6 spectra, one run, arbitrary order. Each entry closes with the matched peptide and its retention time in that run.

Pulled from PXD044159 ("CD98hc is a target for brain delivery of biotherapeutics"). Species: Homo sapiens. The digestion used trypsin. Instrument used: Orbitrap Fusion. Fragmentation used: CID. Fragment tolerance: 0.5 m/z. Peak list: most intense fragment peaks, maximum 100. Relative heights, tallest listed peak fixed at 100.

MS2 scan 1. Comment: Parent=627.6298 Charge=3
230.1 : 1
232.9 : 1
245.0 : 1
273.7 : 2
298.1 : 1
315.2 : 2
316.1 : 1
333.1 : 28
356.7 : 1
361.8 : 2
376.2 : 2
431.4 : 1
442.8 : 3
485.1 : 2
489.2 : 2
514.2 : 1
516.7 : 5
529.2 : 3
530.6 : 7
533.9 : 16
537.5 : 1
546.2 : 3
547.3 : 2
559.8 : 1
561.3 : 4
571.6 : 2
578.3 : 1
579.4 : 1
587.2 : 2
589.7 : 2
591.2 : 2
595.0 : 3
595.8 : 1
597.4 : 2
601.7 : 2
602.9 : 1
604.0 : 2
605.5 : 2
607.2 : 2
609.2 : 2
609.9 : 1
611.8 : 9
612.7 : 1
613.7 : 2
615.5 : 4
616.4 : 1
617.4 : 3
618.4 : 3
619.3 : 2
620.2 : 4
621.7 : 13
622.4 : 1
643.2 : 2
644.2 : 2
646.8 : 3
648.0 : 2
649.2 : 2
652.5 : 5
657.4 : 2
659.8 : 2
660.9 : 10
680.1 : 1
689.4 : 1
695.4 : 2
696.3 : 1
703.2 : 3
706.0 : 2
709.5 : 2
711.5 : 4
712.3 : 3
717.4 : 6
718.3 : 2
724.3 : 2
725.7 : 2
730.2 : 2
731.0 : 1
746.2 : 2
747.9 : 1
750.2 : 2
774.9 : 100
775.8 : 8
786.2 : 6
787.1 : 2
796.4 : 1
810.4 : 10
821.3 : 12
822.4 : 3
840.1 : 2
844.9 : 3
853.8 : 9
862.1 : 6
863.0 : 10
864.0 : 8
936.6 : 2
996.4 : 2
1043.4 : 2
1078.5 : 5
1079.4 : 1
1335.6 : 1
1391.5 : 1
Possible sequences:
1. [TMT6plex]-C[Carbamidomethyl]RPC[Carbamidomethyl]PC[Carbamidomethyl]PYIDASR [0.99]
What each peak is: 315.2: y3-H2O, 333.1: y3, 529.2: b2-NH3, 546.2: b2, 561.3: y5, 621.7: precursor-H2O+++, 660.9: b8++, 717.4: b9++, 774.9: b10++, 786.2: b4-NH3, 787.1: b4-NH3 M+1, 810.4: b11++, 821.3: y7, 822.4: y7 M+1, 844.9: b12-H2O++, 853.8: b12++, 1078.5: y9, 1079.4: y9 M+1
Elution time: 25.9 minutes

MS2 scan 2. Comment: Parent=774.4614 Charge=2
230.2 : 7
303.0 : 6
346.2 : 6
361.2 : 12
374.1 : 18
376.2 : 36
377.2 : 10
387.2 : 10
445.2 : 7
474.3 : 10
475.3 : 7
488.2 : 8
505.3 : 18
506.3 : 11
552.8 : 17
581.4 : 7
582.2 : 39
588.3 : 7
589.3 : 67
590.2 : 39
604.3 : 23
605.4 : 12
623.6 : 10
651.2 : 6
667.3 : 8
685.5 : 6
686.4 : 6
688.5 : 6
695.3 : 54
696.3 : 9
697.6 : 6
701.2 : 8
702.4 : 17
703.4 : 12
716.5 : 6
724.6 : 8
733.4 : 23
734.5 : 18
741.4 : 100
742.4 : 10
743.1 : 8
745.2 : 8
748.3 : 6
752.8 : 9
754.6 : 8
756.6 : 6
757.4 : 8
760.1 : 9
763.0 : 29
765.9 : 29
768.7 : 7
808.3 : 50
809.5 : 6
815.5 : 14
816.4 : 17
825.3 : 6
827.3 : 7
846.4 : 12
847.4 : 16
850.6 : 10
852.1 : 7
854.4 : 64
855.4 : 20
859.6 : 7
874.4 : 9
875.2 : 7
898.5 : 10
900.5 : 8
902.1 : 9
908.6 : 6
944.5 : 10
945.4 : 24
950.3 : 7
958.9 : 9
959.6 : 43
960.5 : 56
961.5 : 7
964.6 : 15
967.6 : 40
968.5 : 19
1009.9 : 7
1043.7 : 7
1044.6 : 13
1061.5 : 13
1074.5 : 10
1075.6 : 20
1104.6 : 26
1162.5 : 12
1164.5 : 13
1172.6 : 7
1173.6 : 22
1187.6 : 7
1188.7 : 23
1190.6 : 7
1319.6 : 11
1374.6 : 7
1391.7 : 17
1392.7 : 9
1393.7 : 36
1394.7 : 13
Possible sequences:
1. [TMT6plex]-MIDLIEVEK[TMT6plex] [0.99]
What each peak is: 361.2: b1, 376.2: y1, 377.2: y1 M+1, 474.3: b2, 488.2: y2-NH3, 505.3: y2, 589.3: b3, 604.3: y3, 605.4: y3 M+1, 702.4: b4, 716.5: y4-NH3, 733.4: y4, 815.5: b5, 846.4: y5, 944.5: b6, 959.6: y6, 1043.7: b7, 1074.5: y7, 1172.6: b8, 1187.6: y8
Elution time: 148.1 minutes

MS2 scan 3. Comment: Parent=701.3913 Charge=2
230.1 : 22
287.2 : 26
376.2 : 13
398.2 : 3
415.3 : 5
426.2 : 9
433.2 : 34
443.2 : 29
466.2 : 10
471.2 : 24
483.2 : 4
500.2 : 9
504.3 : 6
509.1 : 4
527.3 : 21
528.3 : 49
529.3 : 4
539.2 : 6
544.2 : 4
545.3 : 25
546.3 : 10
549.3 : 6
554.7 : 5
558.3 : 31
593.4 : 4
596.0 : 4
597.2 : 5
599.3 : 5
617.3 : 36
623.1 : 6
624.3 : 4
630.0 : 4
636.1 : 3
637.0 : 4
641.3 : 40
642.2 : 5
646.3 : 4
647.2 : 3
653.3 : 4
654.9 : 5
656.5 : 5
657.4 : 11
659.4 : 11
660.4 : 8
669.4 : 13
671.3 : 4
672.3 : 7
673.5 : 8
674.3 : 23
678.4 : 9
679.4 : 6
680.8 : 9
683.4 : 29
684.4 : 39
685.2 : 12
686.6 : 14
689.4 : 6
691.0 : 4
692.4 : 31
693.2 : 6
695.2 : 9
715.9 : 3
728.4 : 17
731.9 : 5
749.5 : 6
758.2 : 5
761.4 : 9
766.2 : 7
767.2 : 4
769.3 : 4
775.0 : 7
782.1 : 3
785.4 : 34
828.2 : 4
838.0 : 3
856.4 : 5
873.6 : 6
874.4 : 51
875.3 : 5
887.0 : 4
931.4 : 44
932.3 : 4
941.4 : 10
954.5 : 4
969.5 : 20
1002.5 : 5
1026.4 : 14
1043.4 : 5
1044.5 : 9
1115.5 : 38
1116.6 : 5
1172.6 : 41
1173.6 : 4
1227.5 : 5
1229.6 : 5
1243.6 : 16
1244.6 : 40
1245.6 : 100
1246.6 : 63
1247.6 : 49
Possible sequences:
1. [TMT6plex]-GP[Oxidation]AGP[Oxidation]SGP[Oxidation]AGK[TMT6plex] [0.90]
What each peak is: 287.2: b1, 376.2: y1, 415.3: y2-H2O, 433.2: y2, 443.2: a3, 466.2: y8++, 471.2: b3, 500.2: a4, 504.3: y3, 528.3: b4, 529.3: b4 M+1, 558.3: y10++, 599.3: y4-H2O, 617.3: y4, 641.3: b5, 642.2: b5 M+1, 657.4: y5-NH3, 674.3: y5, 692.4: precursor-H2O++, 728.4: b6, 761.4: y6, 785.4: b7, 856.4: y7-H2O, 874.4: y7, 875.3: y7 M+1, 931.4: y8, 932.3: y8 M+1, 969.5: b9, 1002.5: y9, 1026.4: b10, 1115.5: y10, 1116.6: y10 M+1
Elution time: 10.1 minutes

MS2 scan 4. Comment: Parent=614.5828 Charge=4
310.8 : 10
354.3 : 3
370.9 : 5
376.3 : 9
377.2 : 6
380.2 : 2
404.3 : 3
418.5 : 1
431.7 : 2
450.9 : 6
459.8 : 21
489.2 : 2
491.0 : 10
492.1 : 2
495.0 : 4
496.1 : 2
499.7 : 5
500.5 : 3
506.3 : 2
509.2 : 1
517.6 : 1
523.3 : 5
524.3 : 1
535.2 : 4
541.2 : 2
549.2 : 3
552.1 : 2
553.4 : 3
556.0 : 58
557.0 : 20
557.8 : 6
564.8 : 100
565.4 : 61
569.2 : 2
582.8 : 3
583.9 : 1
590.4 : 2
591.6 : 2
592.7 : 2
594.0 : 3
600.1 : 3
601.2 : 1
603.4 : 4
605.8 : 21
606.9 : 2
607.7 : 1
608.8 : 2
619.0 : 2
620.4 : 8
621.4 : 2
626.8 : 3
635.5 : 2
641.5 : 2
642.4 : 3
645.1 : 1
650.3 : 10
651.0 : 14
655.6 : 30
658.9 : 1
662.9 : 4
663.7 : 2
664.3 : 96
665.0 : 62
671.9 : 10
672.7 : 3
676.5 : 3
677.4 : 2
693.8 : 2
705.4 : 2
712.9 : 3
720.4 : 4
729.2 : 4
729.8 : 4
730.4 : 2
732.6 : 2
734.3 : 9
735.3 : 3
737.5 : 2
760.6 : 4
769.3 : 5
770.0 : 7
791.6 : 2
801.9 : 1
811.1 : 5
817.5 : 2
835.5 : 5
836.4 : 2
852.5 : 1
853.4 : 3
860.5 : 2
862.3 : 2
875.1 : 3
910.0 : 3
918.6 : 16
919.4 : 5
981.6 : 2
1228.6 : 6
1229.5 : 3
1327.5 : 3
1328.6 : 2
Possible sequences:
1. GLHVVEVTYDDVPIPNSPFK[TMT6plex] [0.99]
What each peak is: 310.8: y3++, 376.3: y1, 459.8: y6++, 491.0: b9-H2O++, 523.3: y2, 524.3: y2 M+1, 564.8: y8++, 603.4: y3-NH3, 605.8: b11-H2O++, 620.4: y3, 621.4: y3 M+1, 635.5: b6, 655.6: b12-H2O++, 664.3: b12++, 671.9: y10++, 712.9: b13++, 734.3: b7, 735.3: b7 M+1, 811.1: y12++, 835.5: b8, 836.4: b8 M+1, 875.1: b16++, 918.6: y6 or b17++, 1228.6: b11, 1229.5: b11 M+1, 1327.5: b12, 1328.6: b12 M+1
Elution time: 140.1 minutes

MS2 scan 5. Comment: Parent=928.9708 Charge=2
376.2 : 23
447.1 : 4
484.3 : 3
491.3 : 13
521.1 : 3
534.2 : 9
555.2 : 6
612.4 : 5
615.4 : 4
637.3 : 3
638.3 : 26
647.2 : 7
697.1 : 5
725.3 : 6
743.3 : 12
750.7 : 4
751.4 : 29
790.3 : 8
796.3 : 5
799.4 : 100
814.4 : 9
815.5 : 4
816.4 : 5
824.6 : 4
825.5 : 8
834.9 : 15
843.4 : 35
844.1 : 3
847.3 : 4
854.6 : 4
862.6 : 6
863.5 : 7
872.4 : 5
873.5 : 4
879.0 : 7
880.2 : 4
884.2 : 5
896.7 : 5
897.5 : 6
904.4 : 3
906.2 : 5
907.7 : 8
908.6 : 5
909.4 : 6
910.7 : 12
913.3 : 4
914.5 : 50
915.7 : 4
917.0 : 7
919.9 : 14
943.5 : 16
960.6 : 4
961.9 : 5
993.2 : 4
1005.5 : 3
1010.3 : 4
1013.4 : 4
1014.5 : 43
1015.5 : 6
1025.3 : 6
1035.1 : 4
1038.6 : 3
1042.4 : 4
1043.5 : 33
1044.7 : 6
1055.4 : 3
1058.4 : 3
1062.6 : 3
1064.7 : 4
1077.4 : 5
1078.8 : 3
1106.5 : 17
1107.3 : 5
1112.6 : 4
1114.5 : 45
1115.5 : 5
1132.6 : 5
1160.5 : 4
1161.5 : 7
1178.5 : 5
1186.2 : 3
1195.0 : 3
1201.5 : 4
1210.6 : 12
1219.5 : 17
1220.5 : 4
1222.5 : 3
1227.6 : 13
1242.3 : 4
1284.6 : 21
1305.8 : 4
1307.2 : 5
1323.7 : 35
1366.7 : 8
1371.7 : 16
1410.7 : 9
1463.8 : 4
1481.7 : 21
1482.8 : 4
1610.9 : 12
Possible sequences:
1. MGAPESGLAEYLFDK[TMT6plex] [0.99]
What each peak is: 376.2: y1, 491.3: y2, 555.2: b6-H2O, 638.3: y3, 725.3: b8-H2O, 743.3: b8, 751.4: y4, 796.3: b9-H2O, 799.4: y12++, 814.4: b9, 815.5: b9 M+1, 834.9: y13++, 897.5: y5-NH3, 914.5: y5, 919.9: precursor-H2O++, 943.5: b10, 1043.5: y6, 1106.5: b11, 1107.3: b11 M+1, 1114.5: y7, 1115.5: y7 M+1, 1201.5: b12-H2O, 1210.6: y8-NH3, 1219.5: b12, 1220.5: b12 M+1, 1227.6: y8, 1284.6: y9, 1366.7: b13, 1371.7: y10, 1481.7: b14
Elution time: 153.3 minutes

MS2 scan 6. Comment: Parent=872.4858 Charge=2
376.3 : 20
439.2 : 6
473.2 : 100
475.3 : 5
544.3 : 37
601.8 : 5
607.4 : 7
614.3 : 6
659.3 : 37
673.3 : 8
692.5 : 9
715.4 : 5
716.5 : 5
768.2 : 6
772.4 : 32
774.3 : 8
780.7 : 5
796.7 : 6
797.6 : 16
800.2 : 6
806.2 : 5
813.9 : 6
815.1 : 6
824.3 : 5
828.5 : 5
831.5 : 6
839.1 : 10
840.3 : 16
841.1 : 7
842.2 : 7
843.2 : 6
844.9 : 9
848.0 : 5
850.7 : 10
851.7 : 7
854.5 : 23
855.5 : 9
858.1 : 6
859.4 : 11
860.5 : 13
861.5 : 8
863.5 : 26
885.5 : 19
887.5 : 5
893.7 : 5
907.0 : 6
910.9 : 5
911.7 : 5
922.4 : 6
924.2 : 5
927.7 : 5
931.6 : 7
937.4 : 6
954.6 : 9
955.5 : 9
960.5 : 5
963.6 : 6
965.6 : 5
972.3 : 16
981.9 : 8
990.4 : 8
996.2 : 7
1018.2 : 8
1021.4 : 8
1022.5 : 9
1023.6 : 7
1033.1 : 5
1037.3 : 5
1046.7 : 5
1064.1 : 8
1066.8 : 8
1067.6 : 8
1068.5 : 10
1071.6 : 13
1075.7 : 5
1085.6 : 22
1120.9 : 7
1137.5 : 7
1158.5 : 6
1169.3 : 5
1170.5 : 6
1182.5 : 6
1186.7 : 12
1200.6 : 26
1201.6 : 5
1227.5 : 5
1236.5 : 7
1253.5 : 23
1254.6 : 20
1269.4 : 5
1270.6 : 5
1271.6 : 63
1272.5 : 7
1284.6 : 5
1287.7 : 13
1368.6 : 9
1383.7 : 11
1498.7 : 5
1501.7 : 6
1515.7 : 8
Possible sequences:
1. NQTLTDWLLDAPK[TMT6plex] [0.90]
What each peak is: 376.3: y1, 439.2: b4-H2O, 473.2: y2, 544.3: y3, 659.3: y4, 673.3: b6, 772.4: y5, 842.2: b7-NH3, 859.4: b7, 863.5: precursor-H2O++, 885.5: y6, 955.5: b8-NH3, 972.3: b8, 1067.6: b9-H2O, 1068.5: b9-NH3, 1071.6: y7, 1085.6: b9, 1182.5: b10-H2O, 1186.7: y8, 1200.6: b10, 1201.6: b10 M+1, 1253.5: b11-H2O, 1271.6: b11, 1272.5: b11 M+1, 1287.7: y9, 1368.6: b12, 1383.7: y10-NH3, 1501.7: y11
Elution time: 152.3 minutes